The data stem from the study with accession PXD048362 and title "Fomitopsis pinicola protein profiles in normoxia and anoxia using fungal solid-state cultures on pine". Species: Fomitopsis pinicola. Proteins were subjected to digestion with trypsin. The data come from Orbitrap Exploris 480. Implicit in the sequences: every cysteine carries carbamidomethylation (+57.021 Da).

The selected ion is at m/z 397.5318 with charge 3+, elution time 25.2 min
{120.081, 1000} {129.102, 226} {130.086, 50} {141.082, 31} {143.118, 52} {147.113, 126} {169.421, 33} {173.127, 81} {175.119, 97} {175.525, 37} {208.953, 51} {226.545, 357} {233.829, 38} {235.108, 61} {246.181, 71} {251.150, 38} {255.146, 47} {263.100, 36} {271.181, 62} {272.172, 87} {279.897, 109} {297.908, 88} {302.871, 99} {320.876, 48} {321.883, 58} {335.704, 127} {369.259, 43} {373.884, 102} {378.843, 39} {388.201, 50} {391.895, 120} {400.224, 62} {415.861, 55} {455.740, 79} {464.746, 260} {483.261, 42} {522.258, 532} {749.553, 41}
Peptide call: FDEEERIPR (0.99)
Calculated mass: 1189.5728 Da; Bond coverage: 7 of 8; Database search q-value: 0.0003; Source protein: Mannosyltransferase (FOMPIDRAFT_143114, S8EAA4); Stretches of unproven order: R6-I7
Marked peaks: 120.081 F immonium; 175.119 y1; 235.108 a2; 255.146 y2-NH3; 263.100 b2; 271.181 y4++; 272.172 y2; 335.704 y5++; 400.224 y6++; 455.740 y7-H2O++; 464.746 y7++; 522.258 y8++